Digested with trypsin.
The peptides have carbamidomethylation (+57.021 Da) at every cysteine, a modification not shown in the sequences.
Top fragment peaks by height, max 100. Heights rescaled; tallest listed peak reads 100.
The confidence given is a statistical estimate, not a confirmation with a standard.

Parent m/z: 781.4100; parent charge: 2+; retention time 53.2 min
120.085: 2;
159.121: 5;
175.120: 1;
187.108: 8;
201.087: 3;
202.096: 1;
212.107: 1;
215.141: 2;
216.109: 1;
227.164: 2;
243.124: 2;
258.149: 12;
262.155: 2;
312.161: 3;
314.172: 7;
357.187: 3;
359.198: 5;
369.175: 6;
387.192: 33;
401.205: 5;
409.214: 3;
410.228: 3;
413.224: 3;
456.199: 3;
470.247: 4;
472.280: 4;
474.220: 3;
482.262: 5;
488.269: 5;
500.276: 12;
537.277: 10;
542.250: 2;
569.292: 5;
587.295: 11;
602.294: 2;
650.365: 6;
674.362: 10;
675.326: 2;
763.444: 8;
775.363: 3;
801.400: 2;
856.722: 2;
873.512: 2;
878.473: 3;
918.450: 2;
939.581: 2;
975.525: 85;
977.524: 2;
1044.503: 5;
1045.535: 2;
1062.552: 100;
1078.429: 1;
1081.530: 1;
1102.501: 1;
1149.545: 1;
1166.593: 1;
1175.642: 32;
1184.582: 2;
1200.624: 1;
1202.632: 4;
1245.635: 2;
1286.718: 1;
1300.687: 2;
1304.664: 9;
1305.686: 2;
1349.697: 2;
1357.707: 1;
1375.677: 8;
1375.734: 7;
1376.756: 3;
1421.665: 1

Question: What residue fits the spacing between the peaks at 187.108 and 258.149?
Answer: The match is alanine (A): gap 71.041, residue mass 71.037.

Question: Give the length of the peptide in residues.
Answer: 14 amino acid residues.

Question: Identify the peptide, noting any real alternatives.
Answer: SVAEISPDLIQFSR
Probability correct: 0.99

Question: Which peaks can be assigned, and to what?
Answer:
175.120 y1
262.155 y2
409.214 y3
537.277 y4
650.365 y5
763.444 y6
878.473 y7
975.525 y8
488.269 y8^2
1062.552 y9
1175.642 y10
1304.664 y11
1375.734 y12
187.108 b2
258.149 b3
387.192 b4
500.276 b5
587.295 b6
1300.687 b12
1045.535 y9-NH3
1286.718 y11-H2O
1357.707 y12-H2O
369.175 b4-H2O
482.262 b5-H2O
569.292 b6-H2O
359.198 a4
472.280 a5
201.087 int. AE
314.172 int. AEI
401.205 int. AEIS
1305.686 y11 13C
1376.756 y12 13C

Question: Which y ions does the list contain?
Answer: y1, y2, y3, y4, y5, y6, y7, y8, y9, y10, y11 and y12.